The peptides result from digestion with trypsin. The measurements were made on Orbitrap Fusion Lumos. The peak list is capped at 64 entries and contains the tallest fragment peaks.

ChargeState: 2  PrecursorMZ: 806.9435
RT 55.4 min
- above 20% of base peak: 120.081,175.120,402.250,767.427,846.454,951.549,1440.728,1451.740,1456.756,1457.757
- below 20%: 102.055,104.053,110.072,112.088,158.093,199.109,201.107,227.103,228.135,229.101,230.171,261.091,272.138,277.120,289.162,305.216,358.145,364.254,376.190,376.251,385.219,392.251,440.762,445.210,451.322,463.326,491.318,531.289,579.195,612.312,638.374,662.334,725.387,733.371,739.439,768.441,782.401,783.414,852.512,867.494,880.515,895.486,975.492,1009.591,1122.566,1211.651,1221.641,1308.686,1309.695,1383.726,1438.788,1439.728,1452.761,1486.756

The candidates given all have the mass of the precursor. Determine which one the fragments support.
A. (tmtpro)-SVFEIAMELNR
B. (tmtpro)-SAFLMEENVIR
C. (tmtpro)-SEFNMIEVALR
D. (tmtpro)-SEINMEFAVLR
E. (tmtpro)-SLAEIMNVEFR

Best fit: A
Ion matches (b and y): 17 for A, 3 for B, 4 for C, 3 for D and 3 for E.

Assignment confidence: 99%
Assignments:
m/z 175.12: y1 +R
m/z 289.16: y2 +N
m/z 402.25: y3 +L
m/z 531.29: y4 +E
m/z 662.33: y5 +M
m/z 733.37: y6 +A
m/z 846.45: y7 +I
m/z 975.49: y8 +E
m/z 1122.57: y9 +F
m/z 1221.64: y10 +V
m/z 392.25: b1 +(tmtpro)-S
m/z 491.32: b2 +V
m/z 638.37: b3 +F
m/z 767.43: b4 +E
m/z 880.52: b5 +I
m/z 951.55: b6 +A
m/z 1211.65: b8 +ME
m/z 1438.79: b10 +LN
m/z 158.09: y1-NH3
m/z 272.14: y2-NH3
m/z 385.22: y3-NH3
m/z 364.25: a1
m/z 463.33: a2
m/z 739.44: a4
m/z 228.14: int(LN)
m/z 261.09: int(ME)
m/z 277.12: int(FE)
m/z 376.19: int(VFE)
m/z 445.21: int(EIAM)
m/z 102.06: E immonium
m/z 104.05: M immonium
m/z 112.09: R-NH3 immonium
m/z 120.08: F immonium
m/z 305.22: intact tag